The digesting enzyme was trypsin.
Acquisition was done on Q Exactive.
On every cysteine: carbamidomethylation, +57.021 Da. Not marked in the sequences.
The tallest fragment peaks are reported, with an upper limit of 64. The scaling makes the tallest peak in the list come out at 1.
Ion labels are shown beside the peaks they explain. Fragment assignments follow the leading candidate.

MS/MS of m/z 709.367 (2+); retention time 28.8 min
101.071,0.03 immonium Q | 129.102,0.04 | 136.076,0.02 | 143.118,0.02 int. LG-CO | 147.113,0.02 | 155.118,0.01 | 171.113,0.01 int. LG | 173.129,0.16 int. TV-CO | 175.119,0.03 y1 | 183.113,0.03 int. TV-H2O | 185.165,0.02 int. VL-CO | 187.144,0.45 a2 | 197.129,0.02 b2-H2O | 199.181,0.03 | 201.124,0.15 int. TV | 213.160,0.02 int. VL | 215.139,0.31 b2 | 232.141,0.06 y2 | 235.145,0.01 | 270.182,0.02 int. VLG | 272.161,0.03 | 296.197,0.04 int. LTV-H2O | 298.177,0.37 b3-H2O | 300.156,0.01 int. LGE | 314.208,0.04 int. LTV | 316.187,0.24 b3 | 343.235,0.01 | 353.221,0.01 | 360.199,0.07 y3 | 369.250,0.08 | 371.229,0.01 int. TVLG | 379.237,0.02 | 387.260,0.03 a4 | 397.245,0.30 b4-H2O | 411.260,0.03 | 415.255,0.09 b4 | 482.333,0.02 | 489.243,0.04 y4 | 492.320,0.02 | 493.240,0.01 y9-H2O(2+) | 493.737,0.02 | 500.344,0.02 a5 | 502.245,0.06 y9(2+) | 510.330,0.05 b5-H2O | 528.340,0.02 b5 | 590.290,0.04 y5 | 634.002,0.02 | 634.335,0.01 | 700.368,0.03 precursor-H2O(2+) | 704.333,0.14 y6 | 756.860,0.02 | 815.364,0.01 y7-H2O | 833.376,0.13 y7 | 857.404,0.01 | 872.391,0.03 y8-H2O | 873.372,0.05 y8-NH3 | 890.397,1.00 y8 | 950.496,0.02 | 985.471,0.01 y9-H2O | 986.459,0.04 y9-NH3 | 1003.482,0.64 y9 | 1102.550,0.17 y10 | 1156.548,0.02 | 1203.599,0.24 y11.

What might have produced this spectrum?
TLTVLGENTEQGR (0.99)

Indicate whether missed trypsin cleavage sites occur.
None were missed.

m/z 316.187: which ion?
The peak at m/z 316.187 belongs to b3, i.e. the first 3 residues (TLT), charge 1+.